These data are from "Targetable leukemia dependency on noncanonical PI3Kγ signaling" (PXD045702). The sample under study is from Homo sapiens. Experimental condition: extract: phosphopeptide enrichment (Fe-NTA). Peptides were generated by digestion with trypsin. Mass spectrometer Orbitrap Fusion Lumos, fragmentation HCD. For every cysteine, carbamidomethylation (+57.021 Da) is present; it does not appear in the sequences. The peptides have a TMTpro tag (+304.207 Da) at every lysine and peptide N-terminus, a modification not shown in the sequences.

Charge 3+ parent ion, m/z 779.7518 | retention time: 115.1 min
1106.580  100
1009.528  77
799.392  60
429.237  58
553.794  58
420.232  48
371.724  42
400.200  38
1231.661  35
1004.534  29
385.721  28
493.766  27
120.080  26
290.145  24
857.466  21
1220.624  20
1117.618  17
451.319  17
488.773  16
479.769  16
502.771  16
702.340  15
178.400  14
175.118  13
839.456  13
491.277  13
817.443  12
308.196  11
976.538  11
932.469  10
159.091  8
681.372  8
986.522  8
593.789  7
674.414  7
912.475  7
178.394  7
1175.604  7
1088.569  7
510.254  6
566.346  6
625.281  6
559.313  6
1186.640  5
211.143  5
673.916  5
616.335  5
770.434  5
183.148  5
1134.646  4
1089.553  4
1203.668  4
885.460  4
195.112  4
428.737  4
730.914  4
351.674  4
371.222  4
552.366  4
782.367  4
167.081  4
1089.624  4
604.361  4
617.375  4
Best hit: GELS[Dehydrated]PSFLNPPLPPSIDDR (0.80); or GELSPS[Dehydrated]FLNPPLPPSIDDR (0.10)
Source protein: Microtubule-associated protein 1A (MAP1A, P78559)
Protein's organism: Homo sapiens
Observed mass: 2336.234 Da
Labelled peaks, assuming the first: imm(F) (120.080), int(S[Dehydrated]P) (167.081), y1 (175.118), int(PL-CO) (183.148), int(PP) (195.112), int(PL) (211.143), y2 (290.145), int(PPL) (308.196), y6 2+ (351.674), y7 2+ (400.200), b2 (491.277), int(PPSID) (510.254), y10 2+ (553.794), b3 (604.361), int(PPSIDD) (625.281), y6 (702.340), b5 (770.434), y7-NH3 (782.367), y7 (799.392), b6-H2O (839.456), b6 (857.466), y8 (912.475), a7 (976.538), b7-H2O (986.522), b7 (1004.534), y9 (1009.528), y10-H2O (1088.569), y10-NH3 (1089.553), a8 (1089.624), y10 (1106.580), b8 (1117.618), a9 (1203.668), y11 (1220.624), b9 (1231.661)